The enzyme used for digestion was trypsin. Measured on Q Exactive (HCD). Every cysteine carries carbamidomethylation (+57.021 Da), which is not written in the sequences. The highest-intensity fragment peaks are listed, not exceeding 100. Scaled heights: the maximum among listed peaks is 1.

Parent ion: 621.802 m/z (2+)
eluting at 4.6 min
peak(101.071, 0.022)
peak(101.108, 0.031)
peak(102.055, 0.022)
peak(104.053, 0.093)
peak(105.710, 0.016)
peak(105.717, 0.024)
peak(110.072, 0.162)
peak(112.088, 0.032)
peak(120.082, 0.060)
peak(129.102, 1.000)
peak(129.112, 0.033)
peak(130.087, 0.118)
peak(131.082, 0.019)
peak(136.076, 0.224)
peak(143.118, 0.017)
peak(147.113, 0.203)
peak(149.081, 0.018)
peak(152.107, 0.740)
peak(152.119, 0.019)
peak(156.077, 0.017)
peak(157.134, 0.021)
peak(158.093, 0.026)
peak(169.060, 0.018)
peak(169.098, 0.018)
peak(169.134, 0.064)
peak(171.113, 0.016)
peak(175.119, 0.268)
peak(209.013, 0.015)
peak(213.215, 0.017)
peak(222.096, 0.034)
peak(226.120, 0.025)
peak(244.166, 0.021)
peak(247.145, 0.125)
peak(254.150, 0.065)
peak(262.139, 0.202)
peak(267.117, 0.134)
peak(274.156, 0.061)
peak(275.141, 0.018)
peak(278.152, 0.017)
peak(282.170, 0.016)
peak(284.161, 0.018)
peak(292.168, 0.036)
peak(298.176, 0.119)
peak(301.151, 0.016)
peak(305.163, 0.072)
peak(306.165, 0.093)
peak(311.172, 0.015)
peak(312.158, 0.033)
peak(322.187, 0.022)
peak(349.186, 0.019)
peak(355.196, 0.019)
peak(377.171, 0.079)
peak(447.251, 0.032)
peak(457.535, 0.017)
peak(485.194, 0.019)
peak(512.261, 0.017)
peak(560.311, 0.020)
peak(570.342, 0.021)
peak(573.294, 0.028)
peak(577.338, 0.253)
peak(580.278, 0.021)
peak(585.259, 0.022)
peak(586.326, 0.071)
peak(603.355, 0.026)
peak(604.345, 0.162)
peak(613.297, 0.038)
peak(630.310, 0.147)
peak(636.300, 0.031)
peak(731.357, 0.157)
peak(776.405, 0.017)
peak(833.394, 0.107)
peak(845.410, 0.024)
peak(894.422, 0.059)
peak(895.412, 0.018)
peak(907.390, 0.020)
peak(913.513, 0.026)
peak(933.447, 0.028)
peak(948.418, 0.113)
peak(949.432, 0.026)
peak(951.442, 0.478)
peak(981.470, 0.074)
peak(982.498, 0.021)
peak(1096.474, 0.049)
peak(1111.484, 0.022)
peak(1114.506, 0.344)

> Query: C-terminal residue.
Lysine, written K.

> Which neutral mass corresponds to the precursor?
Applying (m/z − 1.00728) × 2 yields 1241.589 Da.

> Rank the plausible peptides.
KYGYTGK(cr)DDK (99%)

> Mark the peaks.
147.113 -> y1+ | 262.139 -> y2+ | 377.171 -> y3+ | 573.294 -> y4+ | 630.310 -> y5+ | 731.357 -> y6+ | 894.422 -> y7+ | 951.442 -> y8+ | 1114.506 -> y9+ | 292.168 -> b2+ | 349.186 -> b3+ | 613.297 -> b5+ | 981.470 -> b8+ | 129.102 -> y1-H2O+ | 130.087 -> y1-NH3+ | 274.156 -> b2-H2O+ | 275.141 -> b2-NH3+ | 101.108 -> a1+ | 355.196 -> internal TGK(cr) | 136.076 -> imm(Y)

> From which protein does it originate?
Glycerophosphodiester phosphodiesterase, periplasmic (glpQ, P09394), residues 195 to 204.

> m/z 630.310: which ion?
m/z 630.310, ion y5+, the last 5 residues (GKDDK), charge 1+.

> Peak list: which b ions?
b2, b3, b5 and b8.